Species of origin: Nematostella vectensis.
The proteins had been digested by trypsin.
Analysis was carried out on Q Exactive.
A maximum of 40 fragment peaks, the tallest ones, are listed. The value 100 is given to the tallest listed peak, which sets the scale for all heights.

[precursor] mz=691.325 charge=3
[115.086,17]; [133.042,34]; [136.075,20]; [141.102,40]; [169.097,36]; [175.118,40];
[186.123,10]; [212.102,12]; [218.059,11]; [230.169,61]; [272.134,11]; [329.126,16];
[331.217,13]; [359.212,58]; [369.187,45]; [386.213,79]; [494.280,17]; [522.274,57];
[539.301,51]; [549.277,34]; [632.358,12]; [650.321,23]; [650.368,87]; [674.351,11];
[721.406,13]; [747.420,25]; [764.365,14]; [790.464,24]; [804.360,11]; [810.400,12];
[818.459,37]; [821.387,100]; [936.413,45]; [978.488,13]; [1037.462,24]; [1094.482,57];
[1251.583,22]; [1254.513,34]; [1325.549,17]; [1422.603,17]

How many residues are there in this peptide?
The peptide has 16 residues.

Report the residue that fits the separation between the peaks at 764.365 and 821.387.
The gap comes to 57.022. The residue that fits is glycine (G), residue mass 57.021.

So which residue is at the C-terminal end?
R, that is, arginine.

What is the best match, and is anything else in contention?
EYK[+229.1629]PAC[+57.0215]GTDGNTYPNR
P(correct): 99%

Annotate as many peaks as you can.
  175.12 y1
  386.21 y3
  549.28 y4
  650.32 y5
  764.37 y6
  821.39 y7
  936.41 y8
  1037.46 y9
  1094.48 y10
  1254.51 y11
  1325.55 y12
  1422.60 y13
  650.37 b3
  747.42 b4
  818.46 b5
  978.49 b6
  1251.58 b9
  272.13 y2-NH3
  369.19 y3-NH3
  804.36 y7-NH3
  632.36 b3-H2O
  790.46 a5
  141.10 internal-PA-CO
  169.10 internal-PA
  212.10 internal-PN
  218.06 internal-C[+57.0215]G
  329.13 internal-PAC[+57.0215]
  133.04 immonium C(cam)
  136.08 immonium Y
  230.17 tag ion

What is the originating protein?
Kazal-like domain-containing protein (NEMVEDRAFT_v1g113651, A7SCV8), residues 122 to 137.

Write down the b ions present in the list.
b3, b4, b5, b6 and b9.

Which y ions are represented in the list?
y1, y3, y4, y5, y6, y7, y8, y9, y10, y11, y12 and y13.